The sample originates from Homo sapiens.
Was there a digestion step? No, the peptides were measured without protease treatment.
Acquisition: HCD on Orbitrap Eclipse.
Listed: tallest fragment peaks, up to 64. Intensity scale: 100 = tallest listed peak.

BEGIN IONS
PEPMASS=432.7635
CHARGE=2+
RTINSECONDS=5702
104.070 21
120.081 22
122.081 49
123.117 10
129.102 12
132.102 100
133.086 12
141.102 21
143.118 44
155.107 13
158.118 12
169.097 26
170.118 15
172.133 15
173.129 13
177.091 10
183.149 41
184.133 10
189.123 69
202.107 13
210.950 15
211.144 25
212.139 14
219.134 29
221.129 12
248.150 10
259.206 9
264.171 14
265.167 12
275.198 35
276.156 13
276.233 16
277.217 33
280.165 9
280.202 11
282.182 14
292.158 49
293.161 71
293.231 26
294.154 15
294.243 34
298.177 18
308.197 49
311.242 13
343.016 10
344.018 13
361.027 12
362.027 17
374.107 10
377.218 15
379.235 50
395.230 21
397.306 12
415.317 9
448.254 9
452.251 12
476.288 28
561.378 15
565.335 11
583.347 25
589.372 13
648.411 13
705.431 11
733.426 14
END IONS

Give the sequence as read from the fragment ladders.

For precursor m/z 432.7635 and charge 2+: neutral mass 863.512 Da.

y-ion series, C-terminus onward, starting at 19.018 (water plus a proton):
y1 132.102: +113.084 = L/I
y2 189.123: +57.021 = G
y3 276.156: +87.033 = S
y(n) 583.347: +307.191 = a gap that this step does not resolve
Gap from the last y ion to MH+: 281.17 = a gap that this step does not resolve

b series, N-terminal residue first, counted from a proton (1.007):
b2 169.097: +168.090 = a gap, perhaps A + P
b3 282.182: +113.085 = L/I
b4 379.235: +97.053 = P
b5 476.288: +97.053 = P
b6 589.372: +113.084 = L/I
b8 733.426: +144.054 = a gap, perhaps G + S
The gap from the last b ion to the whole peptide (MH+, less water) is 113.08, which corresponds to L/I

Together the steps give <168.090>LPPLSGL, with each open stretch written as its mass. L stands for leucine or isoleucine, which have the same mass.

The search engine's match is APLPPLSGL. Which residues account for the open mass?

168.090 Da is AP, whose residues add up to 168.090.
Whole peptide: calculated 863.512 Da, measured 863.512.

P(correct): 0.98
Fragment ions:
mz,ion
132.102,y1
141.102,a2
169.097,b2
189.123,y2
264.171,b3-18
276.156,y3
280.165,internal PLS-18
282.182,b3
298.177,internal PLS
308.197,internal PLP
379.235,b4
395.230,internal PPLS
452.251,internal PPLSG
476.288,b5
561.378,a6
565.335,y6-18
583.347,y6
589.372,b6
705.431,a8
733.426,b8